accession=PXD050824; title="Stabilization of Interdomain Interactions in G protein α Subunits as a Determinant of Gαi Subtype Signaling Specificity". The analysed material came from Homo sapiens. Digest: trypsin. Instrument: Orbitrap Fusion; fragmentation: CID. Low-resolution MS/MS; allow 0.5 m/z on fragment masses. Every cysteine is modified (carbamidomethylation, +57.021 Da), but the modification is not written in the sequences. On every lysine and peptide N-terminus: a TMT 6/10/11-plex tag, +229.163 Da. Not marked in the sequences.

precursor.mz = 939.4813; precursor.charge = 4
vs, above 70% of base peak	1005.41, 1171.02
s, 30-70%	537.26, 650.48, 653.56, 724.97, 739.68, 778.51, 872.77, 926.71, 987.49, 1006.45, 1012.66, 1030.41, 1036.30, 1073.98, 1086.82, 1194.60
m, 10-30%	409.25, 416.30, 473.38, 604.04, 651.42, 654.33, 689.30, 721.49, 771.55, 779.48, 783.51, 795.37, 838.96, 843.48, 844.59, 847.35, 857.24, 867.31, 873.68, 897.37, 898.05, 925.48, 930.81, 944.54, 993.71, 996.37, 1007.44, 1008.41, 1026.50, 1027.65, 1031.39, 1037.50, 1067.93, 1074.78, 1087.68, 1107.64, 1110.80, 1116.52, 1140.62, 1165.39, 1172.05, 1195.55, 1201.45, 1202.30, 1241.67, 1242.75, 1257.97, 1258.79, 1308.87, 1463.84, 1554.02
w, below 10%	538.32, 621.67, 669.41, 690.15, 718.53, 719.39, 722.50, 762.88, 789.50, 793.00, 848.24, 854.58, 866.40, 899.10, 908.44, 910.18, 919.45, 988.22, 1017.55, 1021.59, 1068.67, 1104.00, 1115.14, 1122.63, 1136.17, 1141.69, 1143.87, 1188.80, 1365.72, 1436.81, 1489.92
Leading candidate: TKEEM(ox)IVATSQTSQYGGDLTNTFGAIQYAR
Match confidence: 99%
Formula: C157[13C]8H262N40[15N]2O55S | Calculated mass: 3753.8926 Da | Mass error: +0.9 ppm | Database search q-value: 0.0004 | Species: Homo sapiens
Assigned peaks: 409.25 [y3], 537.26 [y4], 538.32 [y4 iso1], 604.04 [b6²⁺], 650.48 [y5], 651.42 [y5 iso1], 653.56 [b7²⁺], 721.49 [y6], 722.50 [y6 iso1], 739.68 [b9²⁺], 778.51 [y7], 779.48 [y7 iso1], 789.50 [a3], 925.48 [y8], 1005.41 [b14²⁺], 1026.50 [y9], 1086.82 [b15²⁺], 1115.14 [b16²⁺], 1122.63 [y10-H2O], 1140.62 [y10], 1141.69 [y10 iso1], 1143.87 [b17²⁺], 1188.80 [b6-H2O], 1201.45 [b18²⁺], 1241.67 [y11], 1242.75 [y11 iso1], 1257.97 [b19²⁺]